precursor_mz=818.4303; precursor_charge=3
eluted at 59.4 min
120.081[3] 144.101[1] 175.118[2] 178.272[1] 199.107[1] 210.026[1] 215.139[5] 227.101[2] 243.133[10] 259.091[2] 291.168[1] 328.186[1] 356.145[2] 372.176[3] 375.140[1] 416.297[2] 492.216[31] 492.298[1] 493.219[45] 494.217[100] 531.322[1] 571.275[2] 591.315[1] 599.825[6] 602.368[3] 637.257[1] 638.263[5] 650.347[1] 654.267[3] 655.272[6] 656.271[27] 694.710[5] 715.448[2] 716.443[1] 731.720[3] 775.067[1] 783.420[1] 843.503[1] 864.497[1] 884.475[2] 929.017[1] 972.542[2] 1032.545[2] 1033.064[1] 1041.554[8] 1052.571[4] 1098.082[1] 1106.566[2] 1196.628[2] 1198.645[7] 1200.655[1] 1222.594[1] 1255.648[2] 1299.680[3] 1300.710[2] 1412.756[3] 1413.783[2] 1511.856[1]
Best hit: LEEPEESKVLTPEEQLADKLR (99%)
Mods: none
Formula: C106H177N27O39
Monoisotopic mass: 2452.2697 Da
Share of listed intensity explained: 21%
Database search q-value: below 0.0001
Measured neutral mass: 2452.269 Da
Order taken from the database: L1-E2, P4-K8, P12-E13, K19-L20
Matched peaks: 243.133 is b2; 1041.554 is y18^2; 1198.645 is y10; 599.825 is y10^2; 215.139 is a2; 694.710 is y18^3; 602.368 is y5; 1299.680 is y11; 372.176 is b3; 1412.756 is y12; 416.297 is y3; 972.542 is y8; 715.448 is y6; 1255.648 is b11; 175.118 is y1; 1032.545 is y18-18^2; 650.347 is y11^2; 843.503 is y7; 531.322 is y4; 1511.856 is y13; 591.315 is y10-17^2

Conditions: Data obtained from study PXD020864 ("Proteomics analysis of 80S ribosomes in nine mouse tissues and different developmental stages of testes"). The sample under study is from Mus musculus. The sample: material: liver; time: adult; extract: 80S ribosome (monosome) proteins. Peptides were produced with trypsin as the protease. Mass spectrometer: Orbitrap Fusion Lumos. Fragmentation method: HCD.